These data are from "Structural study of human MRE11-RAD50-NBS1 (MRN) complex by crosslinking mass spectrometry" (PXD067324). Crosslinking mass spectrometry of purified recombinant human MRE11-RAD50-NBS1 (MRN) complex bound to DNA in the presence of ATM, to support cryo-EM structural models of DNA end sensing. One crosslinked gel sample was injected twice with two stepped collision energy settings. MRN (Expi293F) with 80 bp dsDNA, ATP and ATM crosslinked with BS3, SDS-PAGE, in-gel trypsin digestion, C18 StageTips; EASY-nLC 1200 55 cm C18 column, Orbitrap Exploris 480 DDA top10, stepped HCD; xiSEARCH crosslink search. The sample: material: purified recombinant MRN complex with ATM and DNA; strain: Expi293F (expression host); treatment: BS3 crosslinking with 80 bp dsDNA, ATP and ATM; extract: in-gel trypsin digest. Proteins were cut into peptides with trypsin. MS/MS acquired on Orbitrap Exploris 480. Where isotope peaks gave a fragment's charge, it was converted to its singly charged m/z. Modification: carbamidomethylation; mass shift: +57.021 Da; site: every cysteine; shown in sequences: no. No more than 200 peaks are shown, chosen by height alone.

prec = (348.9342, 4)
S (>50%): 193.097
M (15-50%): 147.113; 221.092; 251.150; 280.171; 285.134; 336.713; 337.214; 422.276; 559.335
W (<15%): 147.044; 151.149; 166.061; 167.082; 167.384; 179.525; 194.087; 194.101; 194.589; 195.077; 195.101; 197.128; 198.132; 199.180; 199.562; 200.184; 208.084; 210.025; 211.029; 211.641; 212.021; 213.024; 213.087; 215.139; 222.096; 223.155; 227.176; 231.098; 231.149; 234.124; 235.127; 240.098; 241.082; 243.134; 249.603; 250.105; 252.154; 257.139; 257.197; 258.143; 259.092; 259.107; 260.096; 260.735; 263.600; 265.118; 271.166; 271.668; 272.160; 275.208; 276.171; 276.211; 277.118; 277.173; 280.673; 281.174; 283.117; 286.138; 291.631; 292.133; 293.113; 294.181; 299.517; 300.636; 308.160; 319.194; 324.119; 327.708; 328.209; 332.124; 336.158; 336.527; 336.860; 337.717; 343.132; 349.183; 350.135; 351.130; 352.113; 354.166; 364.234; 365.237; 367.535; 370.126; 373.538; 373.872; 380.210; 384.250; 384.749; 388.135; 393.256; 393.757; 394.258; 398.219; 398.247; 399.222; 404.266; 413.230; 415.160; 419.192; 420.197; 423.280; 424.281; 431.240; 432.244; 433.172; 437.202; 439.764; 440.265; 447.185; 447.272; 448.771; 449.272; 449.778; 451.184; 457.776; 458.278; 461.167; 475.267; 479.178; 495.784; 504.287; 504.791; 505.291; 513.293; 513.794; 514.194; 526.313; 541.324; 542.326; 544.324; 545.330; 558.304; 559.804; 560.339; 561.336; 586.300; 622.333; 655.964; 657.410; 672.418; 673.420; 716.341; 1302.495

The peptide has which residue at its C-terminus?
Lysine [K].

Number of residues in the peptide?
A total of 11 residues.

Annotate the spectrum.
y1 +K (147.113), y2 +K (275.208), y3 +F (422.276), y3^2 (211.641), y4 +H (559.335), y4^2 (280.171), y5 +I (672.418), y5^2 (336.713), y6^2 +I (393.256), y7^2 +E (457.776), b2 +GY (221.092), b4 +EE (479.178), y2-H2O (257.197), y3-H2O (404.266), y4-H2O (541.324), y7-H2O^2 (448.771), y8-H2O^2 (513.293), b3-H2O (332.124), b4-H2O (461.167), a2 (193.097), a4 (451.184), int(II-CO) (199.180), int(EI-CO) (215.139), int(IH-CO) (223.155), int(II) (227.176), int(EE-CO) (231.098), int(EE-H2O) (241.082), int(EI) (243.134), int(IH) (251.150), int(HF-CO) (257.139), int(EE) (259.092), int(YE-CO) (265.118), int(FK) (276.171), int(HF) (285.134), int(YE) (293.113), int(IIH) (364.234), int(EEE-H2O) (370.126), int(EEE) (388.135), int(IHF) (398.219), int(HFK) (413.230), int(IHFK) (526.313), a2 13C (194.101), int(II-CO) 13C (200.184), b2 13C (222.096), int(IH) 13C (252.154), int(HF-CO) 13C (258.143), int(EE) 13C (260.096), y2 13C (276.211), int(FK) 13C (277.173), y4^2 13C (280.673), y4^2 13C2 (281.174), int(HF) 13C (286.138), y5^2 13C (337.214), y5^2 13C2 (337.717), int(IIH) 13C (365.237), y6^2 13C (393.757), y6^2 13C2 (394.258), int(IHF) 13C (399.222), y3 13C (423.280), y3 13C2 (424.281), y7-H2O^2 13C (449.272), y7-H2O^2 13C2 (449.778), y7^2 13C (458.278), y8-H2O^2 13C (513.794), y4-H2O 13C (542.326), y4 13C (560.339), y5 13C (673.420)

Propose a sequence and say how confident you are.
  GYEEEIIHFKK [0.99]

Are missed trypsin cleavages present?
1, after K10.

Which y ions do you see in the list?
y1, y2, y3, y4, y5, y6 and y7.

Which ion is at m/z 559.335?
The peak at m/z 559.335 is y4: the last 4 residues (HFKK), charge 1+.